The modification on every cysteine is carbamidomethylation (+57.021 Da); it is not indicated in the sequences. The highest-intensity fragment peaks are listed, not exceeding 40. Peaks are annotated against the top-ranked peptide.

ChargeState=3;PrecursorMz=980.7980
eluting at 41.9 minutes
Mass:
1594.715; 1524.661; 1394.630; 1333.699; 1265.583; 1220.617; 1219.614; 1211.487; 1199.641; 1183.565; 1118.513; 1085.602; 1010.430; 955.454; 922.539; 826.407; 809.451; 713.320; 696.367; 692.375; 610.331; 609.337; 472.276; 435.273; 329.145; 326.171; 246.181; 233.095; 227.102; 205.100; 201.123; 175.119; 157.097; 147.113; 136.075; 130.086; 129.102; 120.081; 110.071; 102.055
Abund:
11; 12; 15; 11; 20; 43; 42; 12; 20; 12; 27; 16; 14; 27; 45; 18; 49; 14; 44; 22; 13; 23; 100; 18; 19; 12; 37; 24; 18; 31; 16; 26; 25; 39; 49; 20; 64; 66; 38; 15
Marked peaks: y1 147.11, y2 246.18, y4 472.28, y5 609.34, y6 696.37, y7 809.45, y8 922.54, y9 1085.60, y10 1199.64, b2 233.10, b6 713.32, b7 826.41, b8 955.45, b9 1118.51, b10 1265.58, b11 1394.63, b13 1594.72, y1-18 129.10, y1-17 130.09, a2 205.10, internal-LS 201.12, internal-PE 227.10, internal-PEV 326.17, imm. E 102.06, imm. H 110.07, imm. F 120.08, imm. Y 136.08
Suggested sequence: TMETLHLEYFEEAM[Oxidation]NYLLSHPEVK
How sure: very high, 99%
Could also be: none close
Formula: C132H198N30O42S2
Calculated mass: 2939.3721 Da
Matched intensity: 76%
Bonds covered: 17 of 23
Protein match: Acyl-coenzyme A thioesterase 2, mitochondrial (ACOT2, P49753)
Precursor neutral mass: 2939.372 Da

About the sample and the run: Origin (species): Homo sapiens. The protease used was trypsin. Fragmentation method: HCD.